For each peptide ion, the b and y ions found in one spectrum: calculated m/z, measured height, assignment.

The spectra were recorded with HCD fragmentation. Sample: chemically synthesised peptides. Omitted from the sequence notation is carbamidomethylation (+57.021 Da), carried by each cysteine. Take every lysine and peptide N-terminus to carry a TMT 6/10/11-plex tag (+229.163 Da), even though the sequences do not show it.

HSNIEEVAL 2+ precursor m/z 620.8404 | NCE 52
132.102	200 "y1"
203.139	90 "y2"
341.198	60 "b4^2"
367.229	620 "b1"
405.719	10 "b5^2"
454.261	380 "b2"
568.304	1000 "b3"
681.388	180 "b4"
810.431	130 "b5"
939.473	20 "b6"

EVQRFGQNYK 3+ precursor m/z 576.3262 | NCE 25
376.276	500 "y1"
539.339	500 "y2"
571.319	1000 "y7^2"
684.883	500 "y9^2"

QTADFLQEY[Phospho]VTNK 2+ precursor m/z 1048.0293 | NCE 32
358.229	470 "b1"
376.276	610 "y1"
459.276	240 "b2"
490.319	370 "y2"
530.314	230 "b3"
591.366	410 "y3"
645.341	1000 "b4"
690.435	140 "y4"
792.409	310 "b5"
905.493	250 "b6"
933.464	220 "y5"
1033.552	140 "b7"
1062.507	120 "y6"
1162.594	140 "b8"
1303.650	110 "y8"
1450.718	220 "y9"

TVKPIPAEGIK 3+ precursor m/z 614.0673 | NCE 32
331.218	40 "b1"
376.276	130 "y1"
394.276	260 "b3^2"
422.260	110 "y6^2"
430.286	40 "b2"
442.802	50 "b4^2"
489.360	30 "y2"
499.344	1000 "b5^2"
546.381	180 "y3"
547.871	20 "b6^2"
583.389	120 "b7^2"
647.910	150 "b8^2"
675.424	100 "y4"
676.421	100 "b9^2"
705.958	60 "y9^2"
732.963	50 "b10^2"
746.461	80 "y5"
755.492	50 "y10^2"
787.544	50 "b3"
843.514	890 "y6"
884.597	10 "b4"
956.598	10 "y7"
997.681	100 "b5"
1053.651	130 "y8"
1165.771	10 "b7"
1294.813	10 "b8"

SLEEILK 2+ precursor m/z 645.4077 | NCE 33
317.202	720 "b1"
376.276	1000 "y1"
430.286	400 "b2"
489.360	620 "y2"
559.329	500 "b3"
602.444	390 "y3"
688.371	610 "b4"
731.486	300 "y4"
801.456	370 "b5"
860.529	190 "y5"
914.540	220 "b6"
973.613	130 "y6"

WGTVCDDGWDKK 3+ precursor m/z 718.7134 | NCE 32
367.270	588 "y2^2"
376.276	177 "y1"
416.250	118 "b1"
424.784	88 "y3^2"
473.271	29 "b2"
517.824	29 "y4^2"
546.334	1000 "y5^2"
574.319	59 "b3"
603.848	412 "y6^2"
661.361	59 "y7^2"
673.387	59 "b4"
733.534	29 "y2"
741.377	59 "y8^2"
790.911	59 "y9^2"
841.435	59 "y10^2"
848.561	59 "y3"
869.945	265 "y11^2"
889.932	59 "b11^2"
948.445	235 "b6"
1063.472	353 "b7"
1091.661	29 "y5"
1206.688	59 "y6"
1421.599	177 "b10"